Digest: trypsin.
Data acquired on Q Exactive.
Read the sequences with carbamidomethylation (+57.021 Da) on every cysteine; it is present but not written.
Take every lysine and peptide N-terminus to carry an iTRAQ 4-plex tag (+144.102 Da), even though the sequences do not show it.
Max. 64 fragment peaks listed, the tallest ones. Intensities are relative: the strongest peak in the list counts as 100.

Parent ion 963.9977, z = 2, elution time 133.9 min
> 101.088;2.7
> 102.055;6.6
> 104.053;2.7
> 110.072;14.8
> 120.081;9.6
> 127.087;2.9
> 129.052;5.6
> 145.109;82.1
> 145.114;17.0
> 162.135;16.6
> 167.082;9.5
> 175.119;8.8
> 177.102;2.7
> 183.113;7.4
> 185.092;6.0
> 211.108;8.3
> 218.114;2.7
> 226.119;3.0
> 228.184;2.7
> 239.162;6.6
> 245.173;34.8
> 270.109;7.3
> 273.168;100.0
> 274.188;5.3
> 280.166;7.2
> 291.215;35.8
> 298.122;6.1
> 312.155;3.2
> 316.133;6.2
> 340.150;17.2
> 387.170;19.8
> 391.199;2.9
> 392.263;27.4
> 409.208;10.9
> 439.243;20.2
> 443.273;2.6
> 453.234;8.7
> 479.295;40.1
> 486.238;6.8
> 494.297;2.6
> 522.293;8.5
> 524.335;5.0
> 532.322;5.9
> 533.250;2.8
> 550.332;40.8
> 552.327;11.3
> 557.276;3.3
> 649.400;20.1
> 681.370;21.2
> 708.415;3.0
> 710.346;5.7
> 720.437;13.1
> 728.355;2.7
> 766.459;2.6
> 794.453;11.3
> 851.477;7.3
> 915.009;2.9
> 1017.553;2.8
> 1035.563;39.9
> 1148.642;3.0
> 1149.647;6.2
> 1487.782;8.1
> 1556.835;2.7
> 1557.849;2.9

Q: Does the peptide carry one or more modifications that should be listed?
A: Yes, it has phosphorylation on S3.

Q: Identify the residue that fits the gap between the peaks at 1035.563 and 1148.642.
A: Measured gap 113.079 versus residue mass 113.084: a match to leucine or isoleucine (L/I).

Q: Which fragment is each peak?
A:
imm. E	102.055
imm. M	104.053
cleaved tag	145.109
PS-H2O internal	167.082
PS internal	185.092
a1	245.173
b1	273.168
y1-NH3	274.188
y1	291.215
PSM-H2O internal	298.122
PSM internal	316.133
PSMA internal	387.170
y2	392.263
b3-H3PO4	439.243
y3	479.295
PSMAV internal	486.238
y4-H2O	532.322
y4	550.332
b4-H3PO4	552.327
PSMAVA internal	557.276
y5	649.400
b5-H3PO4	681.370
y6	720.437
b6-H3PO4	794.453
y7	851.477
precursor-H3PO4^2	915.009
y9-H2O	1017.553
y9	1035.563
y10	1148.642
y14-H3PO4	1556.835
y14-H3PO4 iso1	1557.849

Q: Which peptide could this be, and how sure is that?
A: QPS[+79.9663]IELPSMAVASTK 0.99